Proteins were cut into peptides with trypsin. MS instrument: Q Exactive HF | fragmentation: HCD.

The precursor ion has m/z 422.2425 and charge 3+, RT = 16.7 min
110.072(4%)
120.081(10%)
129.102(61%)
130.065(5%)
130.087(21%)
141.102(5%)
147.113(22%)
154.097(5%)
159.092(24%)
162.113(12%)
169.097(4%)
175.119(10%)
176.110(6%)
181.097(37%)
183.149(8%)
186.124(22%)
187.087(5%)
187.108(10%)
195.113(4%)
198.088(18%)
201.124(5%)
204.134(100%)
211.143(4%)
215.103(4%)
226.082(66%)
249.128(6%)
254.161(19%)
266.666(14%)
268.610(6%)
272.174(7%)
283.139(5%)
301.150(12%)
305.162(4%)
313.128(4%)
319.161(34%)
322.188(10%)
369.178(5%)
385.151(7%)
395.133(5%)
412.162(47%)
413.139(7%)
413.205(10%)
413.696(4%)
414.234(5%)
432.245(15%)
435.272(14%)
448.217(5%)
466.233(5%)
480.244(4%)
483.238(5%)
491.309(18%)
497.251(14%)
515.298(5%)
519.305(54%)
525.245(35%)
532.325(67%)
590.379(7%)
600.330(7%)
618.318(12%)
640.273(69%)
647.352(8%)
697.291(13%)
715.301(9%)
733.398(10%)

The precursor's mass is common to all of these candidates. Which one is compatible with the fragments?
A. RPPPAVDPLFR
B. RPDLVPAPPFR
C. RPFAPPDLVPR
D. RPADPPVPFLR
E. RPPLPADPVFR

RPPPAVDPLFR, labeled A.

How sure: 99%
Fragment annotation: y1 at 175.119, y2 at 322.188, y3 at 435.272, y4 at 532.325, y4^2 at 266.666, y5 at 647.352, b2 at 254.161, b3^2 at 176.110, b5 at 519.305, b7 at 733.398, y2-NH3 at 305.162, y4-NH3 at 515.298, a5 at 491.309, internal PPAVD at 480.244, immonium F at 120.081